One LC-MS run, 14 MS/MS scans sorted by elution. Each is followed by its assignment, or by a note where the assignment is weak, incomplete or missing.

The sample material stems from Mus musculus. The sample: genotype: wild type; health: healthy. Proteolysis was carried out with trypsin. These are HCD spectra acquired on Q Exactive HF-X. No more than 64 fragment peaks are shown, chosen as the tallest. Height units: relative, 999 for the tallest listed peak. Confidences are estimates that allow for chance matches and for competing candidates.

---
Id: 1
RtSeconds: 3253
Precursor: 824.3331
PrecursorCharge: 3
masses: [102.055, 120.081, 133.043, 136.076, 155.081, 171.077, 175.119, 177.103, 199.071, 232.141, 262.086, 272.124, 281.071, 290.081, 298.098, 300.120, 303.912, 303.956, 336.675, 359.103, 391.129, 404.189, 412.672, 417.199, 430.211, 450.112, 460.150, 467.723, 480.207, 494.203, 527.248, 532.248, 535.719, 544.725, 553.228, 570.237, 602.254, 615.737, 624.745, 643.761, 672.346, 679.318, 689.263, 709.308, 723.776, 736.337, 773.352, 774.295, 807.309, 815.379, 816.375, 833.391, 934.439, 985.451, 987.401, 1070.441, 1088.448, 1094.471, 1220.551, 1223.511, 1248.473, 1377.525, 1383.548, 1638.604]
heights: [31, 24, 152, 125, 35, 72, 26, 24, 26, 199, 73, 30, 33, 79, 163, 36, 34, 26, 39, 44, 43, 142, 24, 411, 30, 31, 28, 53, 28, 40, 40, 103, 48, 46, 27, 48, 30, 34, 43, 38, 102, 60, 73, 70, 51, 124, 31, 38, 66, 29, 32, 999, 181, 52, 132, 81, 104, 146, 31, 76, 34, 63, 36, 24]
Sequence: C[Carbamidomethyl]HPGTGVDYTC[Carbamidomethyl]EC[Carbamidomethyl]TPGFQGDGR
Confidence: 99%
Calculated monoisotopic mass: 2469.9736 Da; Explained intensity: 83%; Cleavages seen: 15 of 21; Order taken from the database: C1-H2, P3-V7, G19-D20
Peak identities: 102.055 (immonium E), 120.081 (immonium F), 133.043 (a(1)+), 136.076 (immonium Y), 155.081 (internal PG), 175.119 (y(1)+), 232.141 (y(2)+), 262.086 (internal TC[Carbamidomethyl]), 272.124 (internal GVD), 290.081 (internal C[Carbamidomethyl]E), 298.098 (b(2)+), 391.129 (internal TC[Carbamidomethyl]E), 404.189 (y(4)+), 412.672 (b(8)++), 417.199 (y(8)++), 430.211 (internal PGFQ), 450.112 (internal C[Carbamidomethyl]EC[Carbamidomethyl]), 467.723 (y(9)++), 494.203 (b(9)++), 527.248 (internal PGTGVD), 532.248 (y(5)+), 535.719 (b(10)-H2O++), 544.725 (b(10)++), 602.254 (internal PGFQGD), 615.737 (b(11)-H2O++), 624.745 (b(11)++), 679.318 (y(6)+), 689.263 (b(12)++), 709.308 (b(7)+), 736.337 (y(7)+), 815.379 (y(8)-H2O+), 833.391 (y(8)+), 934.439 (y(9)+), 987.401 (b(9)+), 1070.441 (b(10)-H2O+), 1088.448 (b(10)+), 1094.471 (y(10)+), 1223.511 (y(11)+), 1248.473 (b(11)+), 1377.525 (b(12)+), 1383.548 (y(12)+), 1638.604 (b(14)+)

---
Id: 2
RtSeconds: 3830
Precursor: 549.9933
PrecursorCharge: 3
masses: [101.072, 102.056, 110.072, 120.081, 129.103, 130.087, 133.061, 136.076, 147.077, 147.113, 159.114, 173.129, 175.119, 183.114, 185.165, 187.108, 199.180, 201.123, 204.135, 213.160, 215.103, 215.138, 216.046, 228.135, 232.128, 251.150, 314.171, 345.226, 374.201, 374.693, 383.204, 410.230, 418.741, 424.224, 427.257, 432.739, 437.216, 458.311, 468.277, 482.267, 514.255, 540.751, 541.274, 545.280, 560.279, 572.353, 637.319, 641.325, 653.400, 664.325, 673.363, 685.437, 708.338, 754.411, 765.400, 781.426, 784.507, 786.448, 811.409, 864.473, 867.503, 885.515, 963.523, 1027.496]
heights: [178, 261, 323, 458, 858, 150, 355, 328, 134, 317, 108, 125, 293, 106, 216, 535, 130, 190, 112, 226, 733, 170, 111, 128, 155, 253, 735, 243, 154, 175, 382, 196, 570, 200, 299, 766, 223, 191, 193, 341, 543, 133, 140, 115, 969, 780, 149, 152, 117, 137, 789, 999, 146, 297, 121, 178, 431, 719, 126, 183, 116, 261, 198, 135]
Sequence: KAVQHSNVVINLIGR
Confidence: 99%
Calculated monoisotopic mass: 1646.9580 Da; Explained intensity: 30%; Cleavages seen: 7 of 14; Order taken from the database: K1-N7, I13-G14
Peak identities: 101.072 (immonium Q), 110.072 (immonium H), 175.119 (y(1)+), 183.114 (b(2)-NH3+), 345.226 (y(3)+), 374.201 (b(7)-H2O++), 374.693 (b(7)-NH3++), 383.204 (b(7)++), 424.224 (b(8)-NH3++), 432.739 (b(8)++), 458.311 (y(4)+), 482.267 (b(9)++), 572.353 (y(5)+), 685.437 (y(6)+), 765.400 (b(7)+), 784.507 (y(7)+), 864.473 (b(8)+)
Probable co-eluting peptide: DVVLIGEQAR, charge 2, m/z 550.31; its peaks: 215.103 (b(2)+), 314.171 (b(3)+), 427.257 (b(4)+), 560.279 (y(5)+), 673.363 (y(6)+), 786.448 (y(7)+), 885.515 (y(8)+)

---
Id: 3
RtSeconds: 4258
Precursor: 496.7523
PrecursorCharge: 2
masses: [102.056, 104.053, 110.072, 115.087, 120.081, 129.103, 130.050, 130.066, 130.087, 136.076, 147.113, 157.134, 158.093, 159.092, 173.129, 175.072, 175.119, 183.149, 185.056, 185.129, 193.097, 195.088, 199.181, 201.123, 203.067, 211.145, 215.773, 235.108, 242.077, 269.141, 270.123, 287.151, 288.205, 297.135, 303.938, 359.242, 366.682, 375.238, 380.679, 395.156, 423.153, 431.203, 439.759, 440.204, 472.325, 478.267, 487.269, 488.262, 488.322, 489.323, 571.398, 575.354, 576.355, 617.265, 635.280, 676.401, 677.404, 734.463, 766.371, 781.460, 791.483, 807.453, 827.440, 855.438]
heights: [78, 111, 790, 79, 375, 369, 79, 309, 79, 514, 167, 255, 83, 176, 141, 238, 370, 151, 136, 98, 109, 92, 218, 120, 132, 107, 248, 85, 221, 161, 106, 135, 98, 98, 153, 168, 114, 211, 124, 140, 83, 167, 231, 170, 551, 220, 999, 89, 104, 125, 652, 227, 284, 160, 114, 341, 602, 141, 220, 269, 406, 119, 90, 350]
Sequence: HGDRFFTI
Confidence: 90%
Calculated monoisotopic mass: 991.4876 Da; Explained intensity: 13%; Cleavages seen: 4 of 7; Order taken from the database: D3-F6
Peak identities: 110.072 (immonium H), 120.081 (immonium F), 195.088 (b(2)+), 380.679 (b(6)++), 431.203 (b(7)++), 855.438 (y(7)+)
Probable co-eluting peptide: DSGYVIALR, charge 2, m/z 497.27; its peaks: 175.119 (y(1)+), 203.067 (b(2)+), 288.205 (y(2)+), 359.242 (y(3)+), 423.153 (b(4)+), 472.325 (y(4)+), 791.483 (y(7)+)

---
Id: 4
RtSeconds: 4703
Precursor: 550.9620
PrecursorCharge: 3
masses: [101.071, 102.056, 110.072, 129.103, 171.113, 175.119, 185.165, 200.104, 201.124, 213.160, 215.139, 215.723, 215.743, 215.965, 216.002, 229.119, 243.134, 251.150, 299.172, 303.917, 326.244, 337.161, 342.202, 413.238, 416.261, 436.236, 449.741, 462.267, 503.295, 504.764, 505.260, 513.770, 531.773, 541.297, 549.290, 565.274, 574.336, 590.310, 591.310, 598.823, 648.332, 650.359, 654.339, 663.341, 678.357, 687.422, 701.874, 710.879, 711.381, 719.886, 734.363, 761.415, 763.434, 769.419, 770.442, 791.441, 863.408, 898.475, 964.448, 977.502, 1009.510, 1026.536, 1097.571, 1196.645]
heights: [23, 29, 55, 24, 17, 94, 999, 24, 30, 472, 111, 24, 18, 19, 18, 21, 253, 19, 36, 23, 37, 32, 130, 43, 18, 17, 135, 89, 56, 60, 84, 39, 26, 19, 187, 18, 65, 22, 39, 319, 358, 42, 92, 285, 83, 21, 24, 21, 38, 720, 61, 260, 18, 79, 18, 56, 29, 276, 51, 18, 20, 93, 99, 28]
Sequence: KFANILTEAC[Carbamidomethyl]SLQR
Confidence: 90%
Calculated monoisotopic mass: 1649.8559 Da; Explained intensity: 7%; Cleavages seen: 7 of 13; Order taken from the database: K1-I5, A9-C10, L12-Q13
Peak identities: 101.071 (immonium Q), 102.056 (immonium E), 175.119 (y(1)+), 416.261 (y(3)+), 503.295 (y(4)+), 574.336 (b(5)+), 687.422 (b(6)+), 734.363 (y(6)+), 863.408 (y(7)+), 964.448 (y(8)+)
Probable co-eluting peptide: LVLEVAQHLGESTVR, charge 3, m/z 550.98; its peaks: 213.160 (b(2)+), 326.244 (b(3)+), 462.267 (y(4)+), 591.310 (y(5)+), 648.332 (y(6)+), 761.415 (y(7)+), 898.475 (y(8)+), 1026.536 (y(9)+), 1097.571 (y(10)+), 1196.645 (y(11)+)

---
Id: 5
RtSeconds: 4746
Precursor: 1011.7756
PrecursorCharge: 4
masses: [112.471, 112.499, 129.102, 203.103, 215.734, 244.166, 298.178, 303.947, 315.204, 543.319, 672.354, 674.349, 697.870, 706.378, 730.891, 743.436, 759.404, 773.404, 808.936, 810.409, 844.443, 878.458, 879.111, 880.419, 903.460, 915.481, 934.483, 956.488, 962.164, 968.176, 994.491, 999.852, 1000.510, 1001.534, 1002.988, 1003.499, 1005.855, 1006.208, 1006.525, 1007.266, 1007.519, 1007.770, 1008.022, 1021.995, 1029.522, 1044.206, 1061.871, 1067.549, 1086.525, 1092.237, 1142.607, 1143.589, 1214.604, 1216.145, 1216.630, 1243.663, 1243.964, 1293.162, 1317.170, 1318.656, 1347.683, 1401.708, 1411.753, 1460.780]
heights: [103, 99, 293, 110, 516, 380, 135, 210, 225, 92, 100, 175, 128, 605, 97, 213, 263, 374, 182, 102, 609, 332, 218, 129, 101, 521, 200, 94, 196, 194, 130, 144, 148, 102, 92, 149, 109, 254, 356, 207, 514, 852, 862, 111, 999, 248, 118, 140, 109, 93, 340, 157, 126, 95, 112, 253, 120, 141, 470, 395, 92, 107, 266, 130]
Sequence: TTLTGLRPGTEYGIGVSAVKGDKESDPATINAATEIDAPK
Confidence: 90%
Calculated monoisotopic mass: 4043.0699 Da; Explained intensity: 70%; Cleavages seen: 19 of 39; Order taken from the database: L3-R7, P8-G13, S17-K20, G21-E24, S25-D26, P27-A28, I36-D37, P39-K40
Peak identities: 129.102 (y(1)-H2O+), 203.103 (b(2)+), 244.166 (y(2)+), 298.178 (b(3)-H2O+), 315.204 (y(3)+), 543.319 (y(5)+), 672.354 (y(6)+), 674.349 (b(13)++), 697.870 (y(14)-NH3++), 706.378 (y(14)++), 730.891 (b(14)++), 743.436 (b(7)+), 759.404 (b(15)++), 773.404 (y(7)+), 808.936 (b(16)++), 844.443 (y(8)+), 878.458 (b(26)+++), 915.481 (y(9)+), 934.483 (b(28)+++), 968.176 (b(29)+++), 1005.855 (b(30)+++), 1007.266 (p-H2O++++), 1007.519 (p-NH3++++), 1007.770 (p-NH3++++ isotope), 1008.022 (p-NH3++++ 2nd isotope), 1021.995 (y(20)++), 1029.522 (y(10)+), 1067.549 (b(32)+++), 1142.607 (y(11)+), 1214.604 (y(24)++), 1216.145 (b(24)++), 1243.663 (y(12)+), 1243.964 (b(37)+++), 1317.170 (b(26)++), 1347.683 (b(13)+), 1411.753 (y(14)+), 1460.780 (b(14)+)

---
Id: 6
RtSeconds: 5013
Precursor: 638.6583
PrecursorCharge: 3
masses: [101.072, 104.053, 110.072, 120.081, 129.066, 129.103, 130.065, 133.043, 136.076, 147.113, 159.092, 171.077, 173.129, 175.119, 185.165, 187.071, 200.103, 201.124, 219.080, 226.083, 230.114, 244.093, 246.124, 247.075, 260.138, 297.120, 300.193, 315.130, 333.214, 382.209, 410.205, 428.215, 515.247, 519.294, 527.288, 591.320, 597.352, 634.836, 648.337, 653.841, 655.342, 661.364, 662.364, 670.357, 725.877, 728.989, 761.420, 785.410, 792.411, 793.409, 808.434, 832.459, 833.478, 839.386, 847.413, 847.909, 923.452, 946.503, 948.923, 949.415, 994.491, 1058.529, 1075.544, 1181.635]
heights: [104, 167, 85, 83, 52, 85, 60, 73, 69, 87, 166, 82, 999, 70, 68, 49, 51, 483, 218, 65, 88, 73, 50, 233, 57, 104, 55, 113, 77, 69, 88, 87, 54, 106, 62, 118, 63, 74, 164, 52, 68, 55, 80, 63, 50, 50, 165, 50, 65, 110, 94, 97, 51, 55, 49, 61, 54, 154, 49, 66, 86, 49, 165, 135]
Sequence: DMVTQASPYLFEATGKR
Confidence: 90%
Calculated monoisotopic mass: 1912.9353 Da; Explained intensity: 24%; Cleavages seen: 7 of 16; Order taken from the database: D1-M2, V3-Q5, P8-L10, E12-K16
Peak identities: 101.072 (immonium Q), 104.053 (immonium M), 120.081 (immonium F), 136.076 (immonium Y), 175.119 (y(1)+), 219.080 (a(2)+), 230.114 (internal ATG), 247.075 (b(2)+), 591.320 (y(10)++), 634.836 (y(11)++), 661.364 (y(6)+), 670.357 (y(12)++), 725.877 (y(13)-NH3++), 808.434 (y(7)+), 1181.635 (y(10)+)
Probable co-eluting peptide: SLENAIEWSVK, charge 2, m/z 638.33; its peaks: 147.113 (y(1)+), 201.124 (b(2)+), 333.214 (y(3)+), 515.247 (b(5)+), 519.294 (y(4)+), 648.337 (y(5)+), 761.420 (y(6)+), 832.459 (y(7)+), 946.503 (y(8)+), 1075.544 (y(9)+)

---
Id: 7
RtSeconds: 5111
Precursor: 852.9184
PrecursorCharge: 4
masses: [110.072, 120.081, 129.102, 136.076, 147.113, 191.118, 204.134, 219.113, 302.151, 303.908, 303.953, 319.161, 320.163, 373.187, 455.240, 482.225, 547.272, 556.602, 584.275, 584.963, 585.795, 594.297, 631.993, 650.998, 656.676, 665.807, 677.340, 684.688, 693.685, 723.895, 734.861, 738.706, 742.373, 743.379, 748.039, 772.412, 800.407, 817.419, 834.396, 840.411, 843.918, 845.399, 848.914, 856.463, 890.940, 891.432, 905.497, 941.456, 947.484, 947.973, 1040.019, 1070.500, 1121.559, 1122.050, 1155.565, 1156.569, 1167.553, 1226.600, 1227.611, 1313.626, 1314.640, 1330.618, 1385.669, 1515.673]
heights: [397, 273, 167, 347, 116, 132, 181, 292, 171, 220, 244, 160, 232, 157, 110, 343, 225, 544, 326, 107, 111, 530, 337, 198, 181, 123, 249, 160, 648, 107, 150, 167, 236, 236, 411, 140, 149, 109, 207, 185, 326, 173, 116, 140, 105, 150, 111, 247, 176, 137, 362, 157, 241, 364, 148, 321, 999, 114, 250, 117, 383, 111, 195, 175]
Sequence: RVALMGGSHGGFLSC[Carbamidomethyl]HLIGQYPETYSAC[Carbamidomethyl]IAR
Confidence: 90%
Calculated monoisotopic mass: 3407.6326 Da; Explained intensity: 53%; Cleavages seen: 13 of 30; Order taken from the database: R1-S8, G10-F12, L13-H16, S26-R31
Peak identities: 110.072 (immonium H), 120.081 (b(2)-NH3++), 136.076 (immonium Y), 302.151 (internal LMG), 455.240 (b(9)++), 556.602 (b(16)+++), 584.275 (y(10)++), 585.795 (b(12)++), 594.297 (b(17)+++), 631.993 (b(18)+++), 650.998 (b(19)+++), 665.807 (y(11)++), 677.340 (y(6)+), 693.685 (b(20)+++), 748.039 (b(21)+++), 772.412 (b(8)+), 834.396 (b(16)++), 840.411 (y(7)+), 890.940 (b(17)++), 941.456 (y(8)+), 947.484 (b(18)++), 1040.019 (b(20)++), 1070.500 (y(9)+), 1121.559 (b(21)++), 1167.553 (y(10)+), 1330.618 (y(11)+), 1515.673 (y(13)+)

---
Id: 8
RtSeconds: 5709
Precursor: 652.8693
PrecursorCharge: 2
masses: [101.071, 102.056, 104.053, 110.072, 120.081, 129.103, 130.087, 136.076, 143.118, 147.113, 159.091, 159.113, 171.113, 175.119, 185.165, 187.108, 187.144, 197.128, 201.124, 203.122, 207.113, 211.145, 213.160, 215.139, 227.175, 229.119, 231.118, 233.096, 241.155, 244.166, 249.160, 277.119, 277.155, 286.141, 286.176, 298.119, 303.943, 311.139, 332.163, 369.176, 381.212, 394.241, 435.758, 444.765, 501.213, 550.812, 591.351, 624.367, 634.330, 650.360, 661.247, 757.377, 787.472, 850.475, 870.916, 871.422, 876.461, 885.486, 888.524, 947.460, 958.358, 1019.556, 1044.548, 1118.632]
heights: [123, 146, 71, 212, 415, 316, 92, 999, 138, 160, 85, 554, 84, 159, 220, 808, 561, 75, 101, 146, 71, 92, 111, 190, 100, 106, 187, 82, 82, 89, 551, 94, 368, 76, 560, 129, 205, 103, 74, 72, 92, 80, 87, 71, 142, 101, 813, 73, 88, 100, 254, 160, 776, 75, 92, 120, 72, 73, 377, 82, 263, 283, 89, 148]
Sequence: SVVMTPVPLFSK
Confidence: 99%
Calculated monoisotopic mass: 1303.7210 Da; Explained intensity: 48%; Cleavages seen: 7 of 11; Order taken from the database: S1-V2, P6-V7, P8-L9, F10-S11
Peak identities: 104.053 (immonium M), 120.081 (immonium F), 129.103 (y(1)-H2O+), 130.087 (y(1)-NH3+), 147.113 (y(1)+), 159.113 (a(2)+), 187.108 (b(2)+), 197.128 (internal PV), 203.122 (internal VM-CO), 211.145 (internal PL), 231.118 (internal VM), 233.096 (internal MT), 286.176 (b(3)+), 332.163 (internal VMT), 381.212 (y(3)+), 394.241 (y(7)++), 435.758 (y(8)-H2O++), 444.765 (y(8)++), 550.812 (y(10)-H2O++), 591.351 (y(5)+), 787.472 (y(7)+), 888.524 (y(8)+), 1019.556 (y(9)+), 1118.632 (y(10)+)

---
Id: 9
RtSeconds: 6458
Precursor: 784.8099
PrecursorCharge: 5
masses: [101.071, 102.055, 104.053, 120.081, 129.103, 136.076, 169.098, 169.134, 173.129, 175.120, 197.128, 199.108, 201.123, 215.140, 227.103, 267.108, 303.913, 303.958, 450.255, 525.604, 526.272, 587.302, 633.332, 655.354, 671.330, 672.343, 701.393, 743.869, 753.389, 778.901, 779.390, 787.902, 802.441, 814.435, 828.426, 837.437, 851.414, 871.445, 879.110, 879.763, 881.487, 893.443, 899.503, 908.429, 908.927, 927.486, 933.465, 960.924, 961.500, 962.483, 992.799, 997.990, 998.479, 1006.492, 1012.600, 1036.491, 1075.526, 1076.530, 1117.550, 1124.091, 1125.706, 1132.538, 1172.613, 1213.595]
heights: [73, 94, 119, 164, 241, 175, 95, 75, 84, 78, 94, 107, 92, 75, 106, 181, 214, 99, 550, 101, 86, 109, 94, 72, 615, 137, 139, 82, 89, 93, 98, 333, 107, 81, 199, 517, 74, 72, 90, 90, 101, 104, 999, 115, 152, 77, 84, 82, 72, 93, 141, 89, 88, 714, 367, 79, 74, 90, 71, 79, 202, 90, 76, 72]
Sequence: EHPHVSFVKLEAEAVPEVSEKYEISSVPTFLFFK
Confidence: 90%
Calculated monoisotopic mass: 3919.0084 Da; Explained intensity: 51%; Cleavages seen: 10 of 33; Order taken from the database: E1-H2, P3-V8, K9-A14, P16-V18, S19-E23, S25-V27, F30-K34
Peak identities: 102.055 (a(1)+), 120.081 (immonium F), 129.103 (y(1)-H2O+), 136.076 (immonium Y), 169.134 (internal VP-CO), 173.129 (internal IS-CO), 197.128 (internal VP), 199.108 (internal PT), 201.123 (internal IS), 227.103 (internal PE), 267.108 (b(2)+), 450.255 (y(7)++), 525.604 (b(14)+++), 701.393 (y(5)+), 743.869 (b(13)-NH3++), 778.901 (b(14)-H2O++), 779.390 (b(14)-NH3++), 787.902 (b(14)++), 802.441 (y(6)+), 828.426 (b(15)-H2O++), 837.437 (b(15)++), 879.110 (b(23)+++), 881.487 (y(7)-H2O+), 899.503 (y(7)+), 933.465 (b(8)+), 961.500 (y(16)++), 1124.091 (y(19)++), 1172.613 (y(10)+)

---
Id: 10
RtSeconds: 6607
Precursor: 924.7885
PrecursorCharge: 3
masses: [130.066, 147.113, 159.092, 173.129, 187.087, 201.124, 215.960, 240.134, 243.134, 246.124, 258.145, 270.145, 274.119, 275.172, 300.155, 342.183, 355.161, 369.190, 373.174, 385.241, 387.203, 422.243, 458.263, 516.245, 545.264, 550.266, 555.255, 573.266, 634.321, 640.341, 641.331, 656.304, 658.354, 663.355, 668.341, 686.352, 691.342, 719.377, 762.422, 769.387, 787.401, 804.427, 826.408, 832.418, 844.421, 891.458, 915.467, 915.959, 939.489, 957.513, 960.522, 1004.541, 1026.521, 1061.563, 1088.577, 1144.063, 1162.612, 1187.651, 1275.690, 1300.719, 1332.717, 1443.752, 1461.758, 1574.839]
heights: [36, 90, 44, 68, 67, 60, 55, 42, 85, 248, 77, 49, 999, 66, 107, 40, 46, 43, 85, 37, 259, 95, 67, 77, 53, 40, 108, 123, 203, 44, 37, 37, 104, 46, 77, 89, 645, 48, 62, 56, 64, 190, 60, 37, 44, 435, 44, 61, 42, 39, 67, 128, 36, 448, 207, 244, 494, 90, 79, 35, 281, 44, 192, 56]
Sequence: SLDGIPFTVDAC[Carbamidomethyl]GLIHC[Carbamidomethyl]IEDFHKK
Confidence: 60%
Alternatives: other (40%)
Peak identities: 147.113 (y(1)+), 173.129 (a(2)+), 201.124 (b(2)+), 355.161 (b(4)-H2O+), 373.174 (b(4)+), 1144.063 (y(19)++)
Probable co-eluting peptide: SWIEGLTGLSIGPDFQK, charge 2, m/z 924.49; its peaks: 274.119 (b(2)+), 275.172 (y(2)+), 387.203 (b(3)+), 516.245 (b(4)+), 573.266 (b(5)+), 634.321 (y(5)+), 686.352 (b(6)+), 691.342 (y(6)+), 787.401 (b(7)+), 804.427 (y(7)+), 844.421 (b(8)+), 891.458 (y(8)+), 1004.541 (y(9)+), 1061.563 (y(10)+), 1162.612 (y(11)+), 1275.690 (y(12)+), 1332.717 (y(13)+), 1461.758 (y(14)+), 1574.839 (y(15)+)

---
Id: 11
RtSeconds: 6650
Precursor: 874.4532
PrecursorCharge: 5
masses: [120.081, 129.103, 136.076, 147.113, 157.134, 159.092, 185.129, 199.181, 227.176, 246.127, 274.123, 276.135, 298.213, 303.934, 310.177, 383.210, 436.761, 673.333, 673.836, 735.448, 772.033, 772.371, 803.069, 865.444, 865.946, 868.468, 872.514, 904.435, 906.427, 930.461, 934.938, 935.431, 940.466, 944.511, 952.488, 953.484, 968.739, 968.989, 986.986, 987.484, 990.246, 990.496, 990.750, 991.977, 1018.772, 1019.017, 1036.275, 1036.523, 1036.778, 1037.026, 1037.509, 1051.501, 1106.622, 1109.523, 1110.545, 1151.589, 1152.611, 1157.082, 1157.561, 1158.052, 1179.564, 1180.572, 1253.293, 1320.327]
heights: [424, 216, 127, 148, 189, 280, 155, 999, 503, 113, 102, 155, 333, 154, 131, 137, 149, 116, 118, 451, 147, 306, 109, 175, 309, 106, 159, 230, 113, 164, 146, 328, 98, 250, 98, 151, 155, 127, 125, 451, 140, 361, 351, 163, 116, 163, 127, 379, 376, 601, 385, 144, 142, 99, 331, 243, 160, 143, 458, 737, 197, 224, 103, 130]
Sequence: LIALSIDSVEDHLAWSKDINAYNGETPTEKLPFPIIDDK
Confidence: 60%
Alternatives: other (40%)
Peak identities: 120.081 (immonium F), 129.103 (y(1)-H2O+), 136.076 (immonium Y), 147.113 (y(1)+), 159.092 (immonium W), 199.181 (a(2)+), 227.176 (b(2)+), 298.213 (b(3)+), 944.511 (y(8)+), 1253.293 (y(33)+++)

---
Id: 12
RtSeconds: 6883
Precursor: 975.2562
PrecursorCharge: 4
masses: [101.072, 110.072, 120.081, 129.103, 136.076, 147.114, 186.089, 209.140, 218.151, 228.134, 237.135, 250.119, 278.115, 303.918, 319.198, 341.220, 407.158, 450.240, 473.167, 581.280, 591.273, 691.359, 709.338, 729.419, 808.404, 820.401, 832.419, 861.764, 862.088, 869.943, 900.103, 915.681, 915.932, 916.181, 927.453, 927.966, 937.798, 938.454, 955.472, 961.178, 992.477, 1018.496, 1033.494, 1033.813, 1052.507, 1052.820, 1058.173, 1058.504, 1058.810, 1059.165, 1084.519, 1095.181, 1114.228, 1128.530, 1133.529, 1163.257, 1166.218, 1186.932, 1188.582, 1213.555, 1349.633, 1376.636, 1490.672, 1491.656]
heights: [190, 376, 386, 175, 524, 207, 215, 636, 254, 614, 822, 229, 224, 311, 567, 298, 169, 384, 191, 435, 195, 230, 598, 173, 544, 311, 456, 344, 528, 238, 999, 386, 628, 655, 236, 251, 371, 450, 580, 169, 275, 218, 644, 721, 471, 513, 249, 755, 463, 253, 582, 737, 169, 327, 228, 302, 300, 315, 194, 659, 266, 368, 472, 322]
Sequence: LNLAFIANLFNKYPALHKPENQDIDWGALEGETR
Confidence: 60%
Alternatives: other (40%)
Peak identities: 101.072 (immonium Q), 110.072 (immonium H), 120.081 (immonium F), 136.076 (immonium Y), 228.134 (b(2)+), 341.220 (b(3)+), 591.273 (y(5)+), 832.419 (y(8)+), 1018.496 (y(9)+), 1052.507 (y(27)+++), 1133.529 (y(10)+), 1188.582 (y(21)++)

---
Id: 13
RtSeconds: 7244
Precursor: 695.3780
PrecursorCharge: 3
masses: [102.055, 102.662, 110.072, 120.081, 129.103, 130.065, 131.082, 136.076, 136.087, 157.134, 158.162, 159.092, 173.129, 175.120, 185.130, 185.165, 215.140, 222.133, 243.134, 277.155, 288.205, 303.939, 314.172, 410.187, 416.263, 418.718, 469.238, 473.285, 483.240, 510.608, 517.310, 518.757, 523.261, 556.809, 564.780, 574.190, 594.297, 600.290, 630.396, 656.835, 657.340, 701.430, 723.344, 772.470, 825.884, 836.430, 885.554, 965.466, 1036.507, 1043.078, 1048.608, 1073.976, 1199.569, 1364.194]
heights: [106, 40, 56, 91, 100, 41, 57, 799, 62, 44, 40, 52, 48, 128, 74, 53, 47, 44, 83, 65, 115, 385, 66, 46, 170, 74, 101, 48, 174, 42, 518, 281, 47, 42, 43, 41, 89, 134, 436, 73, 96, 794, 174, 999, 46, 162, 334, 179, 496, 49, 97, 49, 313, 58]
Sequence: ASHNLAELEAYLAALTQLR
Confidence: 99%
Calculated monoisotopic mass: 2083.1062 Da; Explained intensity: 83%; Cleavages seen: 14 of 18; Order taken from the database: A1-L5
Peak identities: 102.055 (immonium E), 110.072 (immonium H), 131.082 (a(2)+), 136.076 (immonium Y), 157.134 (internal LA-CO), 175.120 (y(1)+), 185.130 (internal LA), 215.140 (internal LT), 243.134 (internal EL), 277.155 (internal YL), 288.205 (y(2)+), 314.172 (internal LAE), 416.263 (y(3)+), 418.718 (b(8)++), 483.240 (b(9)++), 517.310 (y(4)+), 518.757 (b(10)++), 523.261 (b(5)+), 594.297 (b(6)+), 600.290 (b(11)++), 630.396 (y(5)+), 656.835 (b(12)++), 657.340 (b(12)++ isotope), 701.430 (y(6)+), 723.344 (b(7)+), 772.470 (y(7)+), 836.430 (b(8)+), 885.554 (y(8)+), 965.466 (b(9)+), 1036.507 (b(10)+), 1048.608 (y(9)+), 1199.569 (b(11)+)

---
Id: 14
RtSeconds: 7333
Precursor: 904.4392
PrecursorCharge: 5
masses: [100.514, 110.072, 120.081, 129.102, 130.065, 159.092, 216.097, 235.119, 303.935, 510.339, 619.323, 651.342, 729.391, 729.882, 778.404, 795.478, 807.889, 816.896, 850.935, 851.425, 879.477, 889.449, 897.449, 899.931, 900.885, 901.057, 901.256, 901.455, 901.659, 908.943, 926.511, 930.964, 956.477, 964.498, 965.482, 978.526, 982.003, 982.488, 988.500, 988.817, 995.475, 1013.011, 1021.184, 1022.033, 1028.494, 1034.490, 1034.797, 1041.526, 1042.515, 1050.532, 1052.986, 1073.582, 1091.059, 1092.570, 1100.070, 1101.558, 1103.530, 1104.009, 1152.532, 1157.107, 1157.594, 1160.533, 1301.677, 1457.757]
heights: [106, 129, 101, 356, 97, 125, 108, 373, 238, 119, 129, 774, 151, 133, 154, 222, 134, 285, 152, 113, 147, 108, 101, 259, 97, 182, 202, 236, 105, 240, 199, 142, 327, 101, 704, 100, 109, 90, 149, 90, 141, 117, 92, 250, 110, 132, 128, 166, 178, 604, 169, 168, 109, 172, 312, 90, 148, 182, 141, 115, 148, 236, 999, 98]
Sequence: HPQELLTSMDFHPVPSIIGVNTDEC[Carbamidomethyl]GWGVPMFMGLDHIIK
Confidence: 90%
Calculated monoisotopic mass: 4517.1680 Da; Explained intensity: 71%; Cleavages seen: 19 of 39; Order taken from the database: H1-P2, Q3-D10, F11-V14, P15-S16, G26-W27, G28-V29, P30-M31, G34-D36, H37-K40
Peak identities: 110.072 (immonium H), 120.081 (immonium F), 129.102 (y(1)-H2O+), 159.092 (immonium W), 216.097 (internal NT), 235.119 (b(2)+), 510.339 (y(4)+), 651.342 (y(11)++), 729.391 (y(13)++), 795.478 (y(7)+), 807.889 (b(14)-H2O++), 816.896 (b(14)++), 850.935 (y(15)++), 889.449 (b(8)-NH3+), 899.931 (b(16)-H2O++), 901.455 (y(24)+++), 908.943 (b(16)++), 926.511 (y(8)+), 930.964 (y(16)++), 956.477 (b(17)-H2O++), 965.482 (b(17)++), 995.475 (y(17)++), 1013.011 (b(18)-H2O++), 1022.033 (b(18)++), 1041.526 (b(19)-H2O++), 1050.532 (b(19)++), 1052.986 (y(18)++), 1073.582 (y(9)+), 1091.059 (b(20)-H2O++), 1100.070 (b(20)++), 1103.530 (y(19)++), 1152.532 (b(10)+), 1157.107 (b(21)++), 1160.533 (y(20)++), 1301.677 (y(11)+), 1457.757 (y(13)+)